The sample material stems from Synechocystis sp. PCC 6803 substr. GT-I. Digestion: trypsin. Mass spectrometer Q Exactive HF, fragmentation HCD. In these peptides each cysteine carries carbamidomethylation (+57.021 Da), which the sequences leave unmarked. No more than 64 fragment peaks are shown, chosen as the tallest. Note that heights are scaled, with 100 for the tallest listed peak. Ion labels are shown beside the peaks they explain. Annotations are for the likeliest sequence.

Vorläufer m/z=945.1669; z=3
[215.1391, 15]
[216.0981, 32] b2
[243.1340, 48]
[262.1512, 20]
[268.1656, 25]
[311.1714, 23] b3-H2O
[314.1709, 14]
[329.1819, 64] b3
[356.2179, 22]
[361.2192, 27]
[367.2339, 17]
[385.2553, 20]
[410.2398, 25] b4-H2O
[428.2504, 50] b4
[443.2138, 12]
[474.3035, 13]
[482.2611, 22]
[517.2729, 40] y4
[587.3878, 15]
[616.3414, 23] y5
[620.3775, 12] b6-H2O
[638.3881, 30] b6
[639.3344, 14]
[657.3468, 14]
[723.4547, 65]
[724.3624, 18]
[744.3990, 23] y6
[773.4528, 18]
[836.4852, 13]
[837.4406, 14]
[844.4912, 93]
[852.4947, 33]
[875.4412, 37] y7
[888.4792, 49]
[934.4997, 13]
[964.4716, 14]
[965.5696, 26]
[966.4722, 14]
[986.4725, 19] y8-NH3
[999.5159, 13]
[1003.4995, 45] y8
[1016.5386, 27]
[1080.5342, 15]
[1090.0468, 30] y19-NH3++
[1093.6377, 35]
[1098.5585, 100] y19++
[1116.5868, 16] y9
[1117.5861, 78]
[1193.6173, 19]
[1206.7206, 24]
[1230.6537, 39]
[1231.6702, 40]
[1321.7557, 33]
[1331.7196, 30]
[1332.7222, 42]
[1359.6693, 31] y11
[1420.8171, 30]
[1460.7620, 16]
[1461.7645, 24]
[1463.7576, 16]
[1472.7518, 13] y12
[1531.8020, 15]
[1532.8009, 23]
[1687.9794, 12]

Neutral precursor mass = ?
2832.479 Da, the result of (m/z minus 1.00728) times 3.

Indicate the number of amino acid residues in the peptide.
Its length is 25 residues.

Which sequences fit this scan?
QSLVPLPPSVSQQIENIQMQVNQQK
Assignment confidence: high

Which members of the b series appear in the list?
b2, b3, b4 and b6.